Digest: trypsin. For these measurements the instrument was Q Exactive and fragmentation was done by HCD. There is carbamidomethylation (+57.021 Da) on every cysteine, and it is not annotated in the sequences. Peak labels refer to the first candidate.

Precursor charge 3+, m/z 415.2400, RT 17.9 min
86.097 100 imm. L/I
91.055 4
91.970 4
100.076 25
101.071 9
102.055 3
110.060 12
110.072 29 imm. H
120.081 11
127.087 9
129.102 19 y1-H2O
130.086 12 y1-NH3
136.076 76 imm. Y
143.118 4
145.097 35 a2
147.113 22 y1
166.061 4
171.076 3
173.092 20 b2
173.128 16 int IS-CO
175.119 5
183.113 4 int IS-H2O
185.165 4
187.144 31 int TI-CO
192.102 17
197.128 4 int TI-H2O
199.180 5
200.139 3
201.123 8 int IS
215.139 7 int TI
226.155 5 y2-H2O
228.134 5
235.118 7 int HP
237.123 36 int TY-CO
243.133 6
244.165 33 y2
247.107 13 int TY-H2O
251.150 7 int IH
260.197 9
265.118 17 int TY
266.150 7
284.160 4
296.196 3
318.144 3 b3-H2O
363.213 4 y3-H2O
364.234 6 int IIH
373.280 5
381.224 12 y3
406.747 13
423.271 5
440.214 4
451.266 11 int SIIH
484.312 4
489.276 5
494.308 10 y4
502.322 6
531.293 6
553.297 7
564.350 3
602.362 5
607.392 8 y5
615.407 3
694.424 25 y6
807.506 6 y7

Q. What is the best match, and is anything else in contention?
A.
- ATYTISIIHPK, probability 99%